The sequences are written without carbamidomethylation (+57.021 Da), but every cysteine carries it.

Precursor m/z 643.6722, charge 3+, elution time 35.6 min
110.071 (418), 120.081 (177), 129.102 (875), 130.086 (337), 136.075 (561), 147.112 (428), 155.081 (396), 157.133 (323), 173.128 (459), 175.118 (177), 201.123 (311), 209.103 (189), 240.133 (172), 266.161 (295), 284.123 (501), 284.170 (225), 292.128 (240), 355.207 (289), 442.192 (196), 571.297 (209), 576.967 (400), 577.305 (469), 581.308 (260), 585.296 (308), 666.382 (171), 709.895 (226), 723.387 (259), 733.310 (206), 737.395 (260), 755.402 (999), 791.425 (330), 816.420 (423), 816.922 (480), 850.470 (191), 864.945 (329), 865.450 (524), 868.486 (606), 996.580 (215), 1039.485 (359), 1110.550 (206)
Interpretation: LSPGESAYQKLGLTEAHK, 99%
Modified residues: none
Elemental formula: C85H137N23O28
Monoisotopic mass: 1928.0003 Da
Precursor error: -2.9 ppm
Share of listed intensity explained: 80%
Backbone bonds with an ion: 10 of 17
Source protein: Phostensin (PPP1R18, Q6NYC8)
Position in protein: 223-240
Protein's organism: Homo sapiens
Neutral mass: 1927.995 Da
Order not fixed by the main ion series: L1-S2, G4-Q9, G12-L13
Explained peaks: 110.071 is imm. H | 129.102 is y(1)-H2O | 130.086 is y(1)-NH3 | 136.075 is imm. Y | 147.112 is y(1) | 155.081 is internal-PG | 173.128 is a(2) | 201.123 is b(2) | 209.103 is internal-AH | 266.161 is y(2)-H2O | 284.123 is internal-PGE | 284.170 is y(2) | 292.128 is internal-YQ | 355.207 is y(3) | 442.192 is internal-PGESA | 576.967 is y(16)^3 | 577.305 is y(16)^3 M+1 | 585.296 is y(5) | 723.387 is b(14)^2 | 737.395 is y(7)-H2O | 755.402 is y(7) | 816.420 is y(15)^2 | 816.922 is y(15)^2 M+1 | 850.470 is y(8)-H2O | 864.945 is y(16)^2 | 865.450 is y(16)^2 M+1 | 868.486 is y(8) | 996.580 is y(9)

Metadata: The sample was prepared from Homo sapiens. Digestion of the proteins employed trypsin. The peptide ions were fragmented by HCD.